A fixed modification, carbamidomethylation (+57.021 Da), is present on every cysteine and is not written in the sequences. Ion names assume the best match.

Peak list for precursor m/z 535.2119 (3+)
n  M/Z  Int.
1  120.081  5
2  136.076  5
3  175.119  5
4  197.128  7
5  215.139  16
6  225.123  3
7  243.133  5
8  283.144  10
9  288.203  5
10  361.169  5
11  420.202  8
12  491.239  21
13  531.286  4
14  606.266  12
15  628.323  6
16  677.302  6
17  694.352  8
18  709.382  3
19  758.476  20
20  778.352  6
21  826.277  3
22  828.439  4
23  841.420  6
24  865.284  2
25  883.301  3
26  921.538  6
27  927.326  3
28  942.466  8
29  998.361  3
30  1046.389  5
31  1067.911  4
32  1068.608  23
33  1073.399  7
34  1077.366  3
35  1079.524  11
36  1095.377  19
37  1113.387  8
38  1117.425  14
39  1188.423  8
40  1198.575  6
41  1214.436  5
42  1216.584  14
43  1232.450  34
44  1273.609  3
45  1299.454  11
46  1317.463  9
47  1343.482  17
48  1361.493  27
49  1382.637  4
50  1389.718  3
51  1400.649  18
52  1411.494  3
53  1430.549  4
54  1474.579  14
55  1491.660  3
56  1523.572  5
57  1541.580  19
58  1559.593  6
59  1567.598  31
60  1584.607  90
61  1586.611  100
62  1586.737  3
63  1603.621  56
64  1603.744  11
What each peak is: no assignments
Best match: no peptide assigned

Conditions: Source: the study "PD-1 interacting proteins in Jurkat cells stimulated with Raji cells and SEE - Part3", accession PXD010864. The sample comes from Homo sapiens. Recorded for this sample: strain: Jurkat T cells with Raji B cells; material: cell lysate; extract: Strep-Tactin affinity purification of PD-1 complexes. Protein digestion was performed with trypsin. What were the spectra measured on? Orbitrap Fusion Lumos. Where isotope peaks gave a fragment's charge, it was converted to its singly charged m/z.